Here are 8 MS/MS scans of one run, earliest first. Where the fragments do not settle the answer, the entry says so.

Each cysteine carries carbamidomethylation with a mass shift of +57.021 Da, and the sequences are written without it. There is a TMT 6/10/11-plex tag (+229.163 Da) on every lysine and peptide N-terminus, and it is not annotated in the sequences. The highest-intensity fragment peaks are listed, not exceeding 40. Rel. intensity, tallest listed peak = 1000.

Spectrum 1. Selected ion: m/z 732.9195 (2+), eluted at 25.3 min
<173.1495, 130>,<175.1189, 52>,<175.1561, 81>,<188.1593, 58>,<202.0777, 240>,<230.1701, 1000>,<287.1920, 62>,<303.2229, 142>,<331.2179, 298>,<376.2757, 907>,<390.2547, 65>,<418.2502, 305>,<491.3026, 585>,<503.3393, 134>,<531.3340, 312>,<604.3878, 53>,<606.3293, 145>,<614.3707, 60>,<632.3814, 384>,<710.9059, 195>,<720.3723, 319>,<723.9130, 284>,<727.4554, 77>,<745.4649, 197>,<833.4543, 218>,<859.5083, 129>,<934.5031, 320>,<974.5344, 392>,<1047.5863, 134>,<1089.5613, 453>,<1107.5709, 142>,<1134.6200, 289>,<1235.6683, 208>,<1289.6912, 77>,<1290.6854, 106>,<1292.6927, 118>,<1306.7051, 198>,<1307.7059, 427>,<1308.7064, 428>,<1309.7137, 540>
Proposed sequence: TSLTLNDDK
Assignment confidence: very high
Share of listed intensity explained: 70%
Fragment matches: 230.1701 intact tag, 303.2229 a(1), 331.2179 b(1), 376.2757 y(1), 390.2547 a(2), 418.2502 b(2), 491.3026 y(2), 503.3393 a(3), 531.3340 b(3), 604.3878 a(4), 606.3293 y(3), 614.3707 b(4)-H2O, 632.3814 b(4), 720.3723 y(4), 723.9130 prec-H2O++, 727.4554 b(5)-H2O, 745.4649 b(5), 833.4543 y(5), 859.5083 b(6), 934.5031 y(6), 974.5344 b(7), 1047.5863 y(7), 1089.5613 b(8), 1134.6200 y(8)

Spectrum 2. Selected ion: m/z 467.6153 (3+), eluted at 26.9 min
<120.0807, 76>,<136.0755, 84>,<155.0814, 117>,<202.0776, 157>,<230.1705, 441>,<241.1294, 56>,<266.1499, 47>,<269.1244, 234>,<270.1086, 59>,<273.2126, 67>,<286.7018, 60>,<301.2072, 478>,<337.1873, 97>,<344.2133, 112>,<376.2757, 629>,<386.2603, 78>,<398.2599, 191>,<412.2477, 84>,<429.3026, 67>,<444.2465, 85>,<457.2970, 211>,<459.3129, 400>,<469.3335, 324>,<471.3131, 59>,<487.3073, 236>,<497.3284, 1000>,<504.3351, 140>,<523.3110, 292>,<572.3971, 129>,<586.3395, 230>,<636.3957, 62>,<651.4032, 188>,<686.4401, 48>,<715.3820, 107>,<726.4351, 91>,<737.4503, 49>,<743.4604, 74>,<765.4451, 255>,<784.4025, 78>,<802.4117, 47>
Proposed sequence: APVPGNLM[Oxidation]K
Assignment confidence: very high
Share of listed intensity explained: 70%
Fragment matches: 155.0814 int(PG), 230.1705 intact tag, 269.1244 int(PGN), 273.2126 a(1), 301.2072 b(1), 376.2757 y(1), 398.2599 b(2), 444.2465 y(6)-NH3++, 459.3129 y(2)-CH4SO, 469.3335 a(3), 497.3284 b(3), 523.3110 y(2), 572.3971 y(3)-CH4SO, 636.3957 y(3), 651.4032 b(5), 686.4401 y(4)-CH4SO, 737.4503 a(6), 743.4604 y(5)-CH4SO, 765.4451 b(6)

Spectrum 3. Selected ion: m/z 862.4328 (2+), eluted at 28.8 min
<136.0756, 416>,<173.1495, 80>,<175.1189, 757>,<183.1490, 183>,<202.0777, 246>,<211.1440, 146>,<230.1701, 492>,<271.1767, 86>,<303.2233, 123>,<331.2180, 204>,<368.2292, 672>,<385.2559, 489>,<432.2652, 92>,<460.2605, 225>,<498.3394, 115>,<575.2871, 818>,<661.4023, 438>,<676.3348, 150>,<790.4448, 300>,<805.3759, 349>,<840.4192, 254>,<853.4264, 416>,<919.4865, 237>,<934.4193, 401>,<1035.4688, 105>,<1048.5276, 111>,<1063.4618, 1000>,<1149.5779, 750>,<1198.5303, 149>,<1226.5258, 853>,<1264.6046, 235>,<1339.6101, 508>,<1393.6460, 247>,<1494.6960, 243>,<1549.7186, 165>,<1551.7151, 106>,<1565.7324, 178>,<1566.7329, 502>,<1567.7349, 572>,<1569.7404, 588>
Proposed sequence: TEDTEEEYIPLR
Assignment confidence: very high
Share of listed intensity explained: 79%
Fragment matches: 136.0756 Imm-Y, 175.1189 y(1), 183.1490 int(IP-CO), 211.1440 int(IP), 230.1701 intact tag, 271.1767 y(2)-NH3, 303.2233 a(1), 331.2180 b(1), 368.2292 y(3)-NH3, 385.2559 y(3), 432.2652 a(2), 460.2605 b(2), 498.3394 y(4), 575.2871 b(3), 661.4023 y(5), 676.3348 b(4), 790.4448 y(6), 805.3759 b(5), 853.4264 prec-H2O++, 919.4865 y(7), 934.4193 b(6), 1035.4688 a(7), 1048.5276 y(8), 1063.4618 b(7), 1149.5779 y(9), 1198.5303 a(8), 1226.5258 b(8), 1264.6046 y(10), 1339.6101 b(9), 1393.6460 y(11)

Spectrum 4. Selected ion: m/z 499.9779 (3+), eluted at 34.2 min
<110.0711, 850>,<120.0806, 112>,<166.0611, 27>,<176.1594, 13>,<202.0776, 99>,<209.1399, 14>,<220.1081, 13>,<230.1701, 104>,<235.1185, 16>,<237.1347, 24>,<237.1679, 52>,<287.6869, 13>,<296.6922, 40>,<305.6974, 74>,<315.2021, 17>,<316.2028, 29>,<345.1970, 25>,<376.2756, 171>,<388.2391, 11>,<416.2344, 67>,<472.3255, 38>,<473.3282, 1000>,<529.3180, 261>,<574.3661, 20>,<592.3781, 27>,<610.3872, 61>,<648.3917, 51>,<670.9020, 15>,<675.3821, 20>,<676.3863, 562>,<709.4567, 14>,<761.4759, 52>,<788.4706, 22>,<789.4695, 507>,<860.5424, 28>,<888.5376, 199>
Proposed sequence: DALFLVHPK
Assignment confidence: very high
Share of listed intensity explained: 92%
Fragment matches: 110.0711 Imm-H, 120.0806 Imm-F, 209.1399 int(VH-CO), 230.1701 intact tag, 235.1185 int(HP), 237.1347 int(VH), 237.1679 y(2)++, 305.6974 y(3)++, 345.1970 b(1), 376.2756 y(1), 388.2391 a(2), 416.2344 b(2), 473.3282 y(2), 529.3180 b(3), 592.3781 y(3)-H2O, 610.3872 y(3), 648.3917 a(4), 676.3863 b(4), 709.4567 y(4), 761.4759 a(5), 789.4695 b(5), 860.5424 a(6), 888.5376 b(6)

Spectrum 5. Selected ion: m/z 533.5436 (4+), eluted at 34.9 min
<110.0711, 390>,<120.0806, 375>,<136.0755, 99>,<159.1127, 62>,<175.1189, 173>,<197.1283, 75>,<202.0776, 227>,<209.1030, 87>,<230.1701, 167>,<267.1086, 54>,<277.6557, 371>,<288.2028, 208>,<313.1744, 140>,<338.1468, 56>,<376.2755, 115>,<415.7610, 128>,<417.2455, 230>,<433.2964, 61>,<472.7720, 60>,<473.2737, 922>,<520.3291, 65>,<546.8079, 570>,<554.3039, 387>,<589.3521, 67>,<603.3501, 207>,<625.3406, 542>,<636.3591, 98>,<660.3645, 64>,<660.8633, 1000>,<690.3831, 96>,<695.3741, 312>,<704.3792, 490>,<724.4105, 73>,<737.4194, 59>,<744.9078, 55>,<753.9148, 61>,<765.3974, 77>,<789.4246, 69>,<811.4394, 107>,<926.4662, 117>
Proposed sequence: QKDDFLDSVAHELR
Assignment confidence: very high
Share of listed intensity explained: 86%
Fragment matches: 110.0711 Imm-H, 120.0806 Imm-F, 175.1189 y(1), 209.1030 int(AH), 230.1701 intact tag, 267.1086 int(HE), 277.6557 y(4)++, 288.2028 y(2), 313.1744 y(5)++, 338.1468 int(AHE), 415.7610 b(3)++, 417.2455 y(3), 473.2737 b(4)++, 546.8079 b(5)++, 554.3039 y(4), 603.3501 b(6)++, 625.3406 y(5), 660.8633 b(7)++, 695.3741 b(8)-H2O++, 704.3792 b(8)++, 724.4105 y(6), 744.9078 b(9)-H2O++, 753.9148 b(9)++, 789.4246 b(10)++, 811.4394 y(7), 926.4662 y(8)

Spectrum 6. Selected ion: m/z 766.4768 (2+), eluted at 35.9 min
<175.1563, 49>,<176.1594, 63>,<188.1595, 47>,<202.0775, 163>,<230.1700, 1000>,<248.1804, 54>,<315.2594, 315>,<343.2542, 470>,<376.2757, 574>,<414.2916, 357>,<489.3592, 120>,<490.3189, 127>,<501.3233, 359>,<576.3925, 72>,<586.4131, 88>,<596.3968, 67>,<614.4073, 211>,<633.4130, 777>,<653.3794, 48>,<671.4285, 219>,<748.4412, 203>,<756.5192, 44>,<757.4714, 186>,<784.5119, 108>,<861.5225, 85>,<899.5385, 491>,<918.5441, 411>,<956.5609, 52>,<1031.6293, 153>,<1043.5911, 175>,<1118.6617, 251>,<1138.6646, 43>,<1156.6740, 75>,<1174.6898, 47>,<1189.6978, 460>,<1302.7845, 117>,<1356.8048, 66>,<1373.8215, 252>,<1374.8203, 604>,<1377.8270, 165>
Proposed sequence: IASLGLDGSIK
Assignment confidence: low
Could also be: IASIGLDGSIK (very low)
I/L variants: identical fragment masses.
Fragment matches (first sequence): 230.1700 intact tag, 315.2594 a(1), 343.2542 b(1), 376.2757 y(1), 414.2916 b(2), 489.3592 y(2), 501.3233 b(3), 576.3925 y(3), 586.4131 a(4), 596.3968 b(4)-H2O, 614.4073 b(4), 633.4130 y(4), 671.4285 b(5), 748.4412 y(5), 756.5192 a(6), 757.4714 prec-H2O++, 784.5119 b(6), 861.5225 y(6), 899.5385 b(7), 918.5441 y(7), 956.5609 b(8), 1031.6293 y(8), 1043.5911 b(9), 1118.6617 y(9), 1138.6646 b(10)-H2O, 1156.6740 b(10), 1189.6978 y(10)

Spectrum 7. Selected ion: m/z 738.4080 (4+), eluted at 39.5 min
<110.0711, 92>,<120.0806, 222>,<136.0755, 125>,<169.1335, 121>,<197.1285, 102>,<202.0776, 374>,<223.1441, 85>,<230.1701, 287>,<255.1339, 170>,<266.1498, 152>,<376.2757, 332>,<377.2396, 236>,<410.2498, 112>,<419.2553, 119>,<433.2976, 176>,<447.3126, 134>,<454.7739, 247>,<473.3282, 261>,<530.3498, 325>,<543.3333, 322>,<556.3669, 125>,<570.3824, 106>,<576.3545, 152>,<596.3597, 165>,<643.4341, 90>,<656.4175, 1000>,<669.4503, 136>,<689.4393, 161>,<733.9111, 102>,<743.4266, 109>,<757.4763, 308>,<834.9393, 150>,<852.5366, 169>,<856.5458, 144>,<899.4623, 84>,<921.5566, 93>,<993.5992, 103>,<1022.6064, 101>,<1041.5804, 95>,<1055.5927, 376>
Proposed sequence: IAEIPVSTLESDGSEVTHVNLGPK
Assignment confidence: very high
Share of listed intensity explained: 54%
Fragment matches: 110.0711 Imm-H, 169.1335 int(PV-CO), 197.1285 int(PV), 230.1701 intact tag, 376.2757 y(1), 473.3282 y(2), 530.3498 y(3), 543.3333 b(3), 643.4341 y(4), 656.4175 b(4), 733.9111 y(12)++, 757.4763 y(5), 834.9393 y(14)++, 852.5366 b(6), 856.5458 y(6), 899.4623 y(15)++, 921.5566 b(7)-H2O, 993.5992 y(7), 1022.6064 b(8)-H2O

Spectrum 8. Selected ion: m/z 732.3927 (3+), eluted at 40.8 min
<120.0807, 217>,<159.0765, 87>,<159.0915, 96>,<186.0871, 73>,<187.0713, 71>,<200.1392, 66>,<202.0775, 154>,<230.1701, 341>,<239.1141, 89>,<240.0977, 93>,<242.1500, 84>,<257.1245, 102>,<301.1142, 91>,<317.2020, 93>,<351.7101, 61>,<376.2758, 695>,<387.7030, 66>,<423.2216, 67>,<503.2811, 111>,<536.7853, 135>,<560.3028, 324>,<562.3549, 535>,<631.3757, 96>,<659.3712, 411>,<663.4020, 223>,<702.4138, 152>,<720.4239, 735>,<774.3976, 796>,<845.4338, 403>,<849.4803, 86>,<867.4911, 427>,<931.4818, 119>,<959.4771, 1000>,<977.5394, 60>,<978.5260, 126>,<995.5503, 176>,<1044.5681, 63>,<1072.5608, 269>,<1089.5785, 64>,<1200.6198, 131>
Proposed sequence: SWGVDANLQQFGTWK
Assignment confidence: very high
Share of listed intensity explained: 92%
Fragment matches: 120.0807 Imm-F, 159.0765 int(GT), 159.0915 Imm-W, 186.0871 int(AN), 187.0713 int(DA), 230.1701 intact tag, 242.1500 int(LQ), 257.1245 int(QQ), 301.1142 int(DAN), 317.2020 b(1), 351.7101 y(4)-H2O++, 376.2758 y(1), 503.2811 b(2), 560.3028 b(3), 562.3549 y(2), 631.3757 a(4), 659.3712 b(4), 663.4020 y(3), 702.4138 y(4)-H2O, 720.4239 y(4), 774.3976 b(5), 845.4338 b(6), 849.4803 y(5)-H2O, 867.4911 y(5), 931.4818 y(14)-NH3++, 959.4771 b(7), 977.5394 y(6)-H2O, 978.5260 y(6)-NH3, 995.5503 y(6), 1044.5681 a(8), 1072.5608 b(8), 1200.6198 b(9)

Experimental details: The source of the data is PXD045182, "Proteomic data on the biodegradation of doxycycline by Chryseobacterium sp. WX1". The sample originates from Chryseobacterium sp. P567. Recorded for this sample: strain: WX1; material: cells; time: 24 h; medium: doxycycline degradation medium. The sample was digested using trypsin. Data were collected with HCD fragmentation on Orbitrap Exploris 480.